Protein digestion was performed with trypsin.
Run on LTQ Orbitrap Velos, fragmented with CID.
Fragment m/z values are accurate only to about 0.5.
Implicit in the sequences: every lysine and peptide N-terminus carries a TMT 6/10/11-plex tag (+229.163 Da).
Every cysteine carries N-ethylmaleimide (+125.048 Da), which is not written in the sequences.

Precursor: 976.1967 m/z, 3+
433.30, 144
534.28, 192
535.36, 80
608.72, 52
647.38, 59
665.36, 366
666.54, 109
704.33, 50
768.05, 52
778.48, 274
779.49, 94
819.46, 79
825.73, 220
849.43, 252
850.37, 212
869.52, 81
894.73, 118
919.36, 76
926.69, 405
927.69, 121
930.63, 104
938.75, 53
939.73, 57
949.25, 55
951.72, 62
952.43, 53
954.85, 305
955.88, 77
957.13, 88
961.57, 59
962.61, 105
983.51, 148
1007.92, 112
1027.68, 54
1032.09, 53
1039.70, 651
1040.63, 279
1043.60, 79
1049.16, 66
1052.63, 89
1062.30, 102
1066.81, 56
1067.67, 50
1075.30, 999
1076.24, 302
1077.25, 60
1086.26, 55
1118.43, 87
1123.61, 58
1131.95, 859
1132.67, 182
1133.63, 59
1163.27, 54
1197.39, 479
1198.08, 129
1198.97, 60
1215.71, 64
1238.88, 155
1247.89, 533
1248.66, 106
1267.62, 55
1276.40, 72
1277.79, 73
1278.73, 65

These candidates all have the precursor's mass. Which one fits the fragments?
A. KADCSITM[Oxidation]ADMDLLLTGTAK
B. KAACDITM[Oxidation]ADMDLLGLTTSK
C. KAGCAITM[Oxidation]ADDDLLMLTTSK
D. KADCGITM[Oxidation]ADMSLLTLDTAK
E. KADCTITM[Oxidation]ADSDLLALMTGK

E, that is, KADCTITM[Oxidation]ADSDLLALMTGK.

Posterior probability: 99%
Assignments: 433.30 (y2); 534.28 (y3); 665.36 (y4); 778.48 (y5); 849.43 (y6); 962.61 (y7); 1277.79 (y10); 1215.71 (b6); 768.05 (b9++); 825.73 (b10++); 926.69 (b12++); 1039.70 (b14++); 1075.30 (b15++); 1131.95 (b16++); 1197.39 (b17++); 1247.89 (b18++); 647.38 (y4-H2O); 535.36 (y3 13C); 666.54 (y4 13C); 779.49 (y5 13C); 1278.73 (y10 13C)